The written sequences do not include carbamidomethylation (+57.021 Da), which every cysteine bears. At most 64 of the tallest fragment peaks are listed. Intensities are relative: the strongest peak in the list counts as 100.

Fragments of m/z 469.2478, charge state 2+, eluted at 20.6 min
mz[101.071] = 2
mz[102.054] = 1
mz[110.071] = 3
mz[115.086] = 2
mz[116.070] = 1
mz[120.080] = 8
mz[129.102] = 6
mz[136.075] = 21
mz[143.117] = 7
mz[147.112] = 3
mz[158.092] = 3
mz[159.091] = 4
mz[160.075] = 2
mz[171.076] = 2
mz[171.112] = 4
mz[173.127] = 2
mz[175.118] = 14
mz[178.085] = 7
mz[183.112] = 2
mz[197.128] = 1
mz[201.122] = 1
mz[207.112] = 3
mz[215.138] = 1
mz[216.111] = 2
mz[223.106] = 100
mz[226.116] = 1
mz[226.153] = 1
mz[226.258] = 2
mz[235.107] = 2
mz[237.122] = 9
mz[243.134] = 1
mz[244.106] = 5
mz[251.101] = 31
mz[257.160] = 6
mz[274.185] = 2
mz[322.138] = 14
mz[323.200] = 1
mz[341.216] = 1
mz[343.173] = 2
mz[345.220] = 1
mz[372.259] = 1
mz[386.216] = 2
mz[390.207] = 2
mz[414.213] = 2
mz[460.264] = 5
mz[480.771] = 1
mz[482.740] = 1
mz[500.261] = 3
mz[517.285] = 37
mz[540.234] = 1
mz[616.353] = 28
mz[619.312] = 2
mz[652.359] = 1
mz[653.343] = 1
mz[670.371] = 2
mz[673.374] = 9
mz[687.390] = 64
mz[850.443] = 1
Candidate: SYAVGWVR
Probability: 99%
Modified residues: none
Theoretical neutral mass: 936.4818 Da
Precursor mass error: -0.7 ppm
Explained intensity: 81%
Cleavages seen: 6 of 7
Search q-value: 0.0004
Termini: one end was not made by the enzyme
Order taken from the database: S1-Y2
Peaks accounted for: {"a2+": 223.106, "y6+": 687.390, "y4+": 517.285, "b2+": 251.101, "y5+": 616.353, "imm Y": 136.075, "y1+": 175.118, "b3+": 322.138, "internal AV-CO": 143.117, "y2-NH3+": 257.160, "y3+": 460.264, "internal GW": 244.106, "imm W": 159.091, "internal AV": 171.112, "internal YA-CO": 207.112, "y4-NH3+": 500.261, "y1-NH3+": 158.092, "internal YA": 235.107, "internal VGW": 343.173, "y2+": 274.185, "internal GW-CO": 216.111, "internal AVGW": 414.213}

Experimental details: For digestion, trypsin was used. Acquisition was done on Orbitrap Exploris 480.